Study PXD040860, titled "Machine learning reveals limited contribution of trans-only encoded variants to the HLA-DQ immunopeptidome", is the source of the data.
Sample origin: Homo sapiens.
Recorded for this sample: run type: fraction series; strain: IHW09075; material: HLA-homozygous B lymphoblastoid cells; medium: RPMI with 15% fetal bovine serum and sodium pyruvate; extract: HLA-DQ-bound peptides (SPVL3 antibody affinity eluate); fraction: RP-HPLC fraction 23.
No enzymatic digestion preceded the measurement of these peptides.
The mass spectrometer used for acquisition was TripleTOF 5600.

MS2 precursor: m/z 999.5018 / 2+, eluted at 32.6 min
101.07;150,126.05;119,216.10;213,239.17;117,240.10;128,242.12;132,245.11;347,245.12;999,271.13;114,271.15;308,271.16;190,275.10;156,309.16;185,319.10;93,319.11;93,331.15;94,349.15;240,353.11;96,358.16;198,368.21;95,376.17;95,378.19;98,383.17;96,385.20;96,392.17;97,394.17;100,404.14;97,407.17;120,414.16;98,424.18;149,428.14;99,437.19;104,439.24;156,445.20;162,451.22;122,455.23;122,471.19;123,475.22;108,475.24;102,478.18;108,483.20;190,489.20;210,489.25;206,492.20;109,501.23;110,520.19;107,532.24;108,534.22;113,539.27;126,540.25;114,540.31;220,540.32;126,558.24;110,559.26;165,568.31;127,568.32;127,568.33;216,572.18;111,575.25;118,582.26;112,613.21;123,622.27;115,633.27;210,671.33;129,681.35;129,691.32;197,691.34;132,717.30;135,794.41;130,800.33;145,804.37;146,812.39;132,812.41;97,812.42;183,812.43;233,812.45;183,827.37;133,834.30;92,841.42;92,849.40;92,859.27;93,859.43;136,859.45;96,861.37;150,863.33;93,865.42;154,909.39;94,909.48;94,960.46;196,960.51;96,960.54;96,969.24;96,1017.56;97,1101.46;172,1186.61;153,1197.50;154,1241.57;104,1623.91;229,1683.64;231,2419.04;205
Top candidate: GPPGPGDLPATPEPPYPIPE
ID confidence: 90%
Elemental formula: C93H136N20O29 | Error: +5.4 ppm | Share of listed intensity explained: 13% | Bonds covered: 7 of 19 | Protein: Tumor necrosis factor receptor superfamily member 3 (LTBR, P36941) | Protein positions: 371-390 | Organism: Homo sapiens | Measured neutral mass: 1996.989 Da | Residues whose order the peaks leave open: G1-G4, P5-L8, P9-A10, P12-E13, P14-Y16, P17-I18, P19-E20
Fragment assignments: [(245.11, "y(2)"), (455.23, "y(4)"), (812.42, "y(7)"), (309.16, "b(4)"), (691.34, "b(8)"), (859.43, "b(10)"), (960.46, "b(11)"), (1186.61, "b(13)"), (794.41, "y(7)-H2O"), (445.20, "b(6)-H2O"), (841.42, "b(10)-H2O")]